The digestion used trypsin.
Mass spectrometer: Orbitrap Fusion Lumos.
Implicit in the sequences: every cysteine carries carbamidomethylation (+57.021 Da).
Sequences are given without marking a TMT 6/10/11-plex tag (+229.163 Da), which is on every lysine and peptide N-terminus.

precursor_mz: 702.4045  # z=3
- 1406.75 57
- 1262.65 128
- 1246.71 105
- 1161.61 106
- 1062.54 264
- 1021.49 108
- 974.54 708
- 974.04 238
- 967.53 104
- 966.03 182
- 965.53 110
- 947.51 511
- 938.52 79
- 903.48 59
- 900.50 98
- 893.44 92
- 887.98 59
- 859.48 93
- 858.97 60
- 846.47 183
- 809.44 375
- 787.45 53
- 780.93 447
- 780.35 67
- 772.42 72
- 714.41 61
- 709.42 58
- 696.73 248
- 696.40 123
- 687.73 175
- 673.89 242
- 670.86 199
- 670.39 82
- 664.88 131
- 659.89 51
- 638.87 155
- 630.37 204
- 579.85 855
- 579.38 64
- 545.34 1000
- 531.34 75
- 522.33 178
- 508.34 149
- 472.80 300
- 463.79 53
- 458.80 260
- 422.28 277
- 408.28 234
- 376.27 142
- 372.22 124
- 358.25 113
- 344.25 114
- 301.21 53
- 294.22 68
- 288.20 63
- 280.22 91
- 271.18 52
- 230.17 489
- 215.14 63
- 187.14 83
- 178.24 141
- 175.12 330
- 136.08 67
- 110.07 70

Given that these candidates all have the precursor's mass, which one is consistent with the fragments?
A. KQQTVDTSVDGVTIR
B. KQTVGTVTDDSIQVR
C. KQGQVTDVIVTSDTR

A fits best.

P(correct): 99%
Labelled peaks:
545.34  y5
579.85  b6^2
947.51  y9
230.17  intact tag
780.93  b10^2
809.44  b11^2
175.12  y1
472.80  b4^2
422.28  b3^2
1062.54  y10
696.73  precursor-NH3^3
673.89  b8^2
630.37  b7^2
846.47  y8
522.33  b5^2
664.88  b8-H2O^2
1262.65  y12
372.22  y3-NH3
696.40  precursor-H2O^3
358.25  b2^2
1161.61  y11
900.50  b13-H2O^2
859.48  b12^2 13C
187.14  internal TI-CO
772.42  b10-NH3^2
294.22  b1^2
288.20  y2
215.14  internal TI
714.41  b9-H2O^2
858.97  b12^2
463.79  b4-H2O^2
271.18  y2-NH3